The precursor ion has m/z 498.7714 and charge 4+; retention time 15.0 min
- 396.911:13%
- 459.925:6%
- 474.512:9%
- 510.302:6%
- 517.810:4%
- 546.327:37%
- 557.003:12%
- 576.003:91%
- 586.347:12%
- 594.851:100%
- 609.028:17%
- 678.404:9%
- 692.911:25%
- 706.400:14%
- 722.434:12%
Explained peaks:
  722.434 y6
  517.810 y9²⁺
  546.327 y10²⁺
  594.851 y11²⁺
  396.911 y11³⁺
  692.911 y13²⁺
  557.003 y15³⁺
  576.003 y16³⁺
  609.028 y17³⁺
  586.347 y11-NH3²⁺
  706.400 b7-H3PO4
Candidates:
1. S[+79.9663]VGQRPVPGVGRPKPQPR (0.90)
Mass error: -0.7 ppm
Backbone bonds with an ion: 8 of 17
Source protein: Unconventional myosin-If (MYO1F, O00160)
Protein positions: 1023-1040
Neutral mass: 1991.056 Da
Order not fixed by the main ion series: Q4-R5, P6-V7, V10-R12, P13-R18

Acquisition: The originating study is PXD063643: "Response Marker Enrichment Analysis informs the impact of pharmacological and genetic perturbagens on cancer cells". The sample was sourced from Homo sapiens. Recorded for this sample: strain: MV4-11; material: acute myeloid leukaemia cell line cells; health: acute myeloid leukaemia; extract: phosphopeptide enrichment (TiO2). Digested with trypsin. Analysis was carried out on Q Exactive.